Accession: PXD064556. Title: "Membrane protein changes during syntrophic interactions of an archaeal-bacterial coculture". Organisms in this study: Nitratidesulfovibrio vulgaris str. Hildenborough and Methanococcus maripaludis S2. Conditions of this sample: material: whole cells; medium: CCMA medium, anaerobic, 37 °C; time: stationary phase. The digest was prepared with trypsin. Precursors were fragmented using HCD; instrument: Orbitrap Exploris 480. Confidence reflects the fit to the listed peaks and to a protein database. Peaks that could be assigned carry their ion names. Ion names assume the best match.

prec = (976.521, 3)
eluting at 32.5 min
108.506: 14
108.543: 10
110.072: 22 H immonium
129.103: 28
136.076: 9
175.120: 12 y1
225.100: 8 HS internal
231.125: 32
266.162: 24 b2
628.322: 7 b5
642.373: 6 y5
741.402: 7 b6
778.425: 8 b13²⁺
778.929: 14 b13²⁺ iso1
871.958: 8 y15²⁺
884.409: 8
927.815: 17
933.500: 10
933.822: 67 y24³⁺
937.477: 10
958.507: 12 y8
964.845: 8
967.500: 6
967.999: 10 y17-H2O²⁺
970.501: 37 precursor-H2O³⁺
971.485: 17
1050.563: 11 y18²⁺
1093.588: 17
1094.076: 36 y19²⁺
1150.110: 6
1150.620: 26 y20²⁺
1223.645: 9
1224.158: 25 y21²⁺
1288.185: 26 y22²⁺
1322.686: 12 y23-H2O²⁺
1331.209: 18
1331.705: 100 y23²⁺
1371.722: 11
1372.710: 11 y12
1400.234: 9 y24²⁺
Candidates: {"KHSQFISFPIRVDGEQ[+0.9840]VNTTPALWR": "tentative"}